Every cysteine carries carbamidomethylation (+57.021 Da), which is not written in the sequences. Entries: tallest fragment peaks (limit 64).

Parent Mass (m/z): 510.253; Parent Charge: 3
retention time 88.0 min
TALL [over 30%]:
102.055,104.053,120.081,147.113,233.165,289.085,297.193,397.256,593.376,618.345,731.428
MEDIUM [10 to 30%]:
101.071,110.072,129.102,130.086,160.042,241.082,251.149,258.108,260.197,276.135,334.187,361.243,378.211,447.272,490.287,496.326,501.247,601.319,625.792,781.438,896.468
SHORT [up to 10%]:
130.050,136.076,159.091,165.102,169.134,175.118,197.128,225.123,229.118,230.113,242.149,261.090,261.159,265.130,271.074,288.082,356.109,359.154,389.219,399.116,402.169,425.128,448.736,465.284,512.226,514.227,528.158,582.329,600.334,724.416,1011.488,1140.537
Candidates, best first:
- LFQEDN(deam)GMPVHLK (99%)
Mods: deamidation on N6 | Calculated monoisotopic mass: 1527.7392 Da | Protein match: Cytochrome c oxidase subunit 7A2, mitochondrial (Cox7a2, P48771) | Protein positions: 34-46 | Protein's organism: Mus musculus | Stretches of unproven order: L1-F2
Peak identities: 101.071: imm(Q); 102.055: imm(E); 104.053: imm(M); 110.072: imm(H); 120.081: imm(F); 129.102: y1-H2O; 130.086: y1-NH3; 147.113: y1; 169.134: int(PV-CO); 197.128: int(PV); 230.113: int(QE-CO); 233.165: a2; 251.149: int(HL); 258.108: int(QE); 260.197: y2; 261.159: b2; 276.135: int(FQ); 288.082: int(DN(deam)G); 297.193: y5 2+; 334.187: int(PVH); 389.219: b3; 397.256: y3; 447.272: int(PVHL); 448.736: y8 2+; 496.326: y4; 593.376: y5; 625.792: y11-H2O 2+; 724.416: y6; 781.438: y7; 896.468: y8; 1011.488: y9; 1140.537: y10

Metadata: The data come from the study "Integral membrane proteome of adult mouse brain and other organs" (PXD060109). Material from Mus musculus was analysed. Recorded for this sample: genotype: wild type; material: heart; extract: integral membrane fraction (carbonate-extracted); time: adult. For digestion, trypsin was used.